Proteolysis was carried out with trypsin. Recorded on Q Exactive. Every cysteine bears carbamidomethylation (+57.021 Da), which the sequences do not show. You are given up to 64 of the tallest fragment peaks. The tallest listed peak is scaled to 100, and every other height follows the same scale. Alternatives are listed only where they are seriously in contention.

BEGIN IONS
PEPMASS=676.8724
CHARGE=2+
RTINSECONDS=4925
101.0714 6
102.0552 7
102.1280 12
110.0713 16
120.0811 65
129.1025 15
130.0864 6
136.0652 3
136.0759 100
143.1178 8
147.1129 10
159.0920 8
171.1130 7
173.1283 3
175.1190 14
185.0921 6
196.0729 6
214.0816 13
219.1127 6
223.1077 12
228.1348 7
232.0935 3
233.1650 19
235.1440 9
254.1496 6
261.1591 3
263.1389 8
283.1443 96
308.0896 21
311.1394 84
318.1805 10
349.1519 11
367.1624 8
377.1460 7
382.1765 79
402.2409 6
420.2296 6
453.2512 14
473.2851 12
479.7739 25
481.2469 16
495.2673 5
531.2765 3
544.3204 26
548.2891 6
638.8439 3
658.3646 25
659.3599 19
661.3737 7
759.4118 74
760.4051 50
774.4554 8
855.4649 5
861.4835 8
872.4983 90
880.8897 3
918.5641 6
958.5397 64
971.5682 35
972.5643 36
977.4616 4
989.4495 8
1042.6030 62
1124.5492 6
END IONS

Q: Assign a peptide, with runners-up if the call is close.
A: YFAVLTNAANLR, probability 99%

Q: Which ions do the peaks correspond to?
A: 120.0811 (immonium F) | 136.0759 (immonium Y) | 143.1178 (int AV-CO) | 171.1130 (int AV) | 175.1190 (y1) | 219.1127 (int FA) | 228.1348 (int NL) | 283.1443 (a2) | 311.1394 (b2) | 318.1805 (int FAV) | 382.1765 (b3) | 453.2512 (a4) | 473.2851 (y4) | 481.2469 (b4) | 544.3204 (y5) | 658.3646 (y6) | 759.4118 (y7) | 855.4649 (y8-NH3) | 872.4983 (y8) | 971.5682 (y9) | 972.5643 (y9 M+1) | 1042.6030 (y10)

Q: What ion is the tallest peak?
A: m/z 136.0759 is immonium Y: the immonium ion of tyrosine.

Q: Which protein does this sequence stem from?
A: Peptidase M12B domain-containing protein (IscW_ISCW023638, B7QM92, Ixodes scapularis), residues 202 to 213 (shared; other genes: 3).